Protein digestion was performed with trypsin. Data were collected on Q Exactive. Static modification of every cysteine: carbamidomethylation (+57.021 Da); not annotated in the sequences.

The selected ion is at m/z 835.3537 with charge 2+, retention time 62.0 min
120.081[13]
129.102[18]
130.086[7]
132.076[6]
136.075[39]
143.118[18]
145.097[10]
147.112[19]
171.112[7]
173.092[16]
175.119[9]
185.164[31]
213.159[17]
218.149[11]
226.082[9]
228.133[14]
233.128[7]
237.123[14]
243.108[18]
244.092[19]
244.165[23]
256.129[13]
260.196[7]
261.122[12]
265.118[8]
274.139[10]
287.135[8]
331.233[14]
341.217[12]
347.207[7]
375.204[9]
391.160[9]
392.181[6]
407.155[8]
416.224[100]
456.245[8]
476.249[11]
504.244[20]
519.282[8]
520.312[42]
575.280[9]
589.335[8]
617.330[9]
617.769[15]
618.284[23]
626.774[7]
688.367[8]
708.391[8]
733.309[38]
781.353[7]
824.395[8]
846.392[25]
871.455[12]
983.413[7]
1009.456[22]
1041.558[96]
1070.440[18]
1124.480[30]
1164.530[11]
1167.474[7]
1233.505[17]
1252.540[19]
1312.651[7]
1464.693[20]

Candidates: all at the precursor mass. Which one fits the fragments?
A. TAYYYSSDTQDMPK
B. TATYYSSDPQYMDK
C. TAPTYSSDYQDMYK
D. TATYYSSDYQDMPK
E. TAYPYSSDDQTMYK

Option: D; peptide: TATYYSSDYQDMPK. Matched b and y ions per candidate: 5 for A, 7 for B, 2 for C, 10 for D and 2 for E.

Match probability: 99%
What each peak is: 136.08 = Imm-Y, 618.28 = y5+, 244.17 = y2+, 147.11 = y1+, 129.10 = y1-H2O+, 1070.44 = y9+, 1233.51 = y10+, 173.09 = b2+, 256.13 = b3-H2O+, 145.10 = a2+, 274.14 = b3+, 375.20 = y3+, 407.16 = internal-DYQ, 130.09 = y1-NH3+, 983.41 = y8+, 781.35 = y6+